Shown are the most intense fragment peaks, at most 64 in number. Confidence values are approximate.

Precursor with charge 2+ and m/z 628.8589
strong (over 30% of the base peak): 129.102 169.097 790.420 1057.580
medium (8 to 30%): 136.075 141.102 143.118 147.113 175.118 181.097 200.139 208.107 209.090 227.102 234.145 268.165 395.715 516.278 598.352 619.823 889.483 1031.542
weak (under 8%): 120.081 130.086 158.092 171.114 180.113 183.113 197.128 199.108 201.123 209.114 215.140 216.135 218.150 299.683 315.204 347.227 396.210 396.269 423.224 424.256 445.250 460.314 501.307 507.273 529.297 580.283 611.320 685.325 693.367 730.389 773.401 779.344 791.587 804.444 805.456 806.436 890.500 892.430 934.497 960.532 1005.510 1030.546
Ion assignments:
y1 +R: 175.118
y5: 580.283
y6 +L: 693.367
y7 +P: 790.420
y7^2+: 395.715
y8 +V: 889.483
y8^2+: 445.250
y9 +A: 960.532
y10 +P: 1057.580
y10^2+: 529.297
b2 +AK: 200.139
y1-17: 158.092
y7-17: 773.401
b2-17: 183.113
internal PAV: 268.165
imm Y: 136.075
Call: AKPAVPLGANYR (confidence 0.98)
Theoretical neutral mass: 1255.7037 Da
Error: -0.4 ppm
Bond coverage: 7 of 11
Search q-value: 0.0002
Measured neutral mass: 1255.703 Da
Further peaks fit a co-eluting peptide: QPPESQELLSK, charge 2, m/z 628.33; its peaks: y1 147.113, y2 234.145, y3 347.227, y4 460.314, y7 804.444, y9 1030.546

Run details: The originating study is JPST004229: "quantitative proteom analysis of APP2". organism=Arabidopsis thaliana. enzyme=trypsin. MS/MS on Orbitrap Exploris 480, fragmentation by HCD.